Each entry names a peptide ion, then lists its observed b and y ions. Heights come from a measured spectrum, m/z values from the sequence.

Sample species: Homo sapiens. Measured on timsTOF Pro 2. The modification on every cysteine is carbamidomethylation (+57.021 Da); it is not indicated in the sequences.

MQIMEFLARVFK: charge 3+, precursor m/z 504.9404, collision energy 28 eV
260.106 46 b2
505.295 60 y8^2
549.351 21 y4
570.815 100 y9^2
620.388 36 y5
627.357 73 y10^2
691.387 60 y11^2
733.472 16 y6
880.540 58 y7
1009.583 34 y8
1140.623 28 y9

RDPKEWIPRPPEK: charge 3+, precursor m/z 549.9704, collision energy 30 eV
249.145 23 b4^2
272.135 20 b2
362.211 15 y6^2
369.188 16 b3
406.706 26 b6^2
463.248 30 b7^2
470.261 14 y4
497.283 14 b4
511.793 20 y8^2
576.314 19 y9^2
589.825 17 b9^2
626.326 11 b5
626.362 13 y5
688.888 20 y11^2
723.415 100 y6
751.399 30 b12^2
812.405 6 b6
836.499 10 y7
925.489 20 b7
1022.578 15 y8
1151.621 9 y9

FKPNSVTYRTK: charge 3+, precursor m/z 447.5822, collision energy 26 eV
276.171 41 b2
334.690 31 y5^2
487.266 22 b4
533.288 86 y9^2
547.293 51 b9^2
567.325 25 y4
574.298 20 b5
597.336 38 y10^2
668.373 100 y5
767.441 12 y6
774.414 18 b7
854.473 55 y7
937.478 25 b8
968.516 25 y8
1065.569 10 y9

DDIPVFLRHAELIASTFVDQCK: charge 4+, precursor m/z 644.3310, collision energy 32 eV
307.143 27 y2
344.145 29 b3
398.687 55 y6^2
435.202 65 y3
441.198 53 b4
449.210 48 y7^2
550.229 100 y4
647.333 36 b11^2
649.297 34 y5
703.875 67 b12^2
760.417 41 b13^2
795.936 11 b14^2
796.366 25 y6
839.452 47 b15^2
897.413 27 y7
984.445 38 y8
1013.044 28 b18^2
1067.559 36 y18^2
1164.616 27 b10

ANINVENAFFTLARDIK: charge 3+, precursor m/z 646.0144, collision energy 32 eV
260.197 23 y2
299.171 18 b3
375.224 14 y3
408.751 25 y7^2
413.214 41 b4
482.285 35 y8^2
512.283 24 b5
531.325 17 y4
591.338 13 y10^2
602.362 28 y5
641.325 12 b6
648.359 29 y11^2
712.880 93 y12^2
715.446 15 y6
755.368 12 b7
762.414 63 y13^2
816.494 28 y7
819.436 100 y14^2
826.405 20 b8
838.923 14 b15^2
875.978 49 y15^2
932.999 18 y16^2
963.562 23 y8
1110.631 16 y9
1120.542 13 b10
1181.668 15 y10
1295.711 4 y11
1424.753 11 y12

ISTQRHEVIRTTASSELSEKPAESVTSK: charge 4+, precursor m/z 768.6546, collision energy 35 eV
335.193 41 y3
521.293 48 y5
581.801 44 y11^2
586.331 15 b5
638.343 70 y12^2
650.336 35 y6
818.425 24 y8
898.966 100 b16^2
926.463 74 y18^2
946.520 52 y9
955.508 53 b17^2
1063.545 99 b19^2
1064.585 70 b9
1127.593 84 b20^2

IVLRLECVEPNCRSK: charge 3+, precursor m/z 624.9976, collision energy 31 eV
213.160 20 b2
326.244 8 b3
381.190 55 y6^2
390.246 14 y3
442.755 16 b7^2
445.711 4 y7^2
482.345 17 b4
492.289 27 b8^2
495.245 20 y8^2
550.277 15 y4
556.810 21 b9^2
575.261 38 y9^2
595.429 9 b5
664.320 23 y5
696.324 13 y11^2
724.472 30 b6
742.373 14 b12^2
761.372 100 y6
774.375 19 y12^2
820.424 21 b13^2
830.917 30 y13^2
863.940 47 b14^2
880.451 28 y14^2
884.502 31 b7
890.415 48 y7
983.571 44 b8
989.483 7 y8
1112.613 29 b9
1149.514 11 y9

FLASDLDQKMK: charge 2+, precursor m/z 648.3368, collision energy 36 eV
261.160 4 b2
332.197 9 b3
406.248 19 y3
534.256 16 b5
534.307 11 y4
649.334 100 y5
762.367 8 b7
762.418 16 y6
877.445 11 y7
890.425 4 b8
964.477 16 y8
1018.520 11 b9
1035.514 19 y9
1148.598 10 y10

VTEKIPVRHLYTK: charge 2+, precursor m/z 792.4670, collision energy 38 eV
330.166 31 b3
458.261 74 b4
571.345 84 b5
767.466 63 b7
1013.589 100 y8
1126.673 25 y9
1173.710 56 b10